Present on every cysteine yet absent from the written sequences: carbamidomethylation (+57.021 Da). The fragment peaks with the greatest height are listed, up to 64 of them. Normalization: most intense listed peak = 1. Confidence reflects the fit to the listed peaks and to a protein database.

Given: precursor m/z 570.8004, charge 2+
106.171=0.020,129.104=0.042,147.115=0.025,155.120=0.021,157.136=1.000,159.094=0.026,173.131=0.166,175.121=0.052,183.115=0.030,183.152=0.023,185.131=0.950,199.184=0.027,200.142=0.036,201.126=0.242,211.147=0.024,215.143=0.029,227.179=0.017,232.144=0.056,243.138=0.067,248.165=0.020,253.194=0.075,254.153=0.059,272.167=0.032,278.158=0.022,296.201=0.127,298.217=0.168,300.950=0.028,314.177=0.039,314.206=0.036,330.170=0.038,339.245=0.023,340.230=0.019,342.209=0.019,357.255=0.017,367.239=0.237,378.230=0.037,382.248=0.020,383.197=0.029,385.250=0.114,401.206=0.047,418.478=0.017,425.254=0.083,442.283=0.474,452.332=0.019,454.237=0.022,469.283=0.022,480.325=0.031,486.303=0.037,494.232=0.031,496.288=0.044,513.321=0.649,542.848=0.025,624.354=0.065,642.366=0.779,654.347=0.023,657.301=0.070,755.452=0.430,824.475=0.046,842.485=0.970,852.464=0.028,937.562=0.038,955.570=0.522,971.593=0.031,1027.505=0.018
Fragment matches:
ion	m/z
a2+	157.14
b2+	185.13
b3+	298.22
y5+	657.30
y1-H2O+	129.10
y4+	494.23
imm. W	159.09
y1+	147.12
y2+	278.16
y8+	1027.51
Peptide call: LALWYSEMK 99%
Molecular formula: C54H81N11O14S | Precursor mass error: +15.5 ppm | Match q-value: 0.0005 | Precursor neutral mass: 1139.586 Da
Looks chimeric with: AILSLEAPIGR/2 at m/z 570.35, with y1+ 175.12, y2+ 232.14, b4+ 385.25, y4+ 442.28, y5+ 513.32, y6+ 642.37, y7+ 755.45, y8+ 842.49, y9+ 955.57

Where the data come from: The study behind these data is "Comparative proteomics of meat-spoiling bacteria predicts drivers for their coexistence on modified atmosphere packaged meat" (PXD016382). Sample details: material: bacterial cells; medium: meat simulation medium; time: exponential growth phase. Enzyme used for proteolysis: trypsin. These are HCD spectra acquired on Q Exactive HF-X.